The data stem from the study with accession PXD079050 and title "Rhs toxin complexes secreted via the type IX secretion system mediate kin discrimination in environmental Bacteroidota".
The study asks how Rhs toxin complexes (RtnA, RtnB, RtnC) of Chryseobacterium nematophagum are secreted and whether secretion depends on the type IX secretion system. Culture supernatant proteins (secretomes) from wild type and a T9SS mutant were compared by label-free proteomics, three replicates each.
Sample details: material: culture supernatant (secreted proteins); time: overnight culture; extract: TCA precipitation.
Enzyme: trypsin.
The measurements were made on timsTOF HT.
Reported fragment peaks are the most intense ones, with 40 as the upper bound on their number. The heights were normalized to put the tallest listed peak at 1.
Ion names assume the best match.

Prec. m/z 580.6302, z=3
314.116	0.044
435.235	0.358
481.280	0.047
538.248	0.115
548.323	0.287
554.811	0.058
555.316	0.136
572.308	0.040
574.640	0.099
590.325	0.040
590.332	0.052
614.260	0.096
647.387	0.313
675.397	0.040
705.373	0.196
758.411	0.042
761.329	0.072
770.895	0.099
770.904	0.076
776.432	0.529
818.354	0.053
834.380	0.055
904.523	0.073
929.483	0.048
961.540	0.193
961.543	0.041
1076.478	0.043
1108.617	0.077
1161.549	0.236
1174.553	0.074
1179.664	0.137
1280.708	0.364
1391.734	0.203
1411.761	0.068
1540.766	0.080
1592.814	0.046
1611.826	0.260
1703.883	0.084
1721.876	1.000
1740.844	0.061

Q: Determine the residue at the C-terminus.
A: It is arginine (R).

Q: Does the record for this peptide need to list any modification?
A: No, nothing to report.

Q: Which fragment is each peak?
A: y_3 at 435.24; y_4 at 548.32; y_5 at 647.39; y_6 at 776.43; y_7 at 904.52; y_8 at 961.54; y_8++ at 481.28; y_9 at 1108.62; y_9++ at 554.81; y_10 at 1179.66; y_10++ at 590.33; y_11 at 1280.71; y_12++ at 705.37; y_13 at 1540.77; y_13++ at 770.90; y_14 at 1611.83; y_6-H2O at 758.41; y_12-H2O at 1391.73; b_3-NH3 at 314.12; b_6-H2O at 614.26; b_7-H2O at 761.33; b_8-H2O at 818.35; b_10-NH3 at 1076.48; b_10-H2O++ at 538.25; b_11-H2O at 1174.55

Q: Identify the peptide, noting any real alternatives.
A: QAMETAFGKEVLPYR [99%]

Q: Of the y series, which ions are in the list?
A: y3, y4, y5, y6, y7, y8, y9, y10, y11, y12, y13 and y14.

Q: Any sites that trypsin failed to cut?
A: Missed after K9; count 1.